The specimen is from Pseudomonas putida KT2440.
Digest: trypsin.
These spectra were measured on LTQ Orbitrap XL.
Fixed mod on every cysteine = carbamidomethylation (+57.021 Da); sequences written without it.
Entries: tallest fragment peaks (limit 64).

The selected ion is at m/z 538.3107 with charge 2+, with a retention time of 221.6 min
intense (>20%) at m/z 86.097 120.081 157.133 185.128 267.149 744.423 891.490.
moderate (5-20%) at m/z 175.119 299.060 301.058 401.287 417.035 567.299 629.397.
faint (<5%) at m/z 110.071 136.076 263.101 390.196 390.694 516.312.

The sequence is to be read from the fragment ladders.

With a charge of 2+, the precursor at m/z 538.3107 amounts to 1074.607 Da as a neutral molecule.

y ions: C-terminus first, starting mass water plus a proton (19.018):
y1 175.119: +156.101 = R
y3 401.287: +226.168 = a mass that would fit L/I + L/I
y4 516.312: +115.025 = D
y5 629.397: +113.085 = L/I
y6 744.423: +115.026 = D
y7 891.490: +147.067 = F
What remains between the final y ion and the whole peptide (MH+)? 184.12 = a gap (could be A + L/I, in either order)

So far the sequence reads [gap 184.12]FDLD[gap 226.168]R, with masses in place of the unread parts. I and L are not distinguished.

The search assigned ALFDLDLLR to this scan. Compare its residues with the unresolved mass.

AL accounts for the 184.12 gap (calc. 184.121).
LL accounts for the 226.168 gap (calc. 226.168).
Peptide mass: 1074.607 Da (calculated).

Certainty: 0.99
Peak identities: 86.097 [Imm-L/I], 120.081 [Imm-F], 157.133 [a2], 175.119 [y1], 185.128 [b2], 263.101 [internal-FD], 401.287 [y3], 516.312 [y4], 629.397 [y5], 744.423 [y6], 891.490 [y7]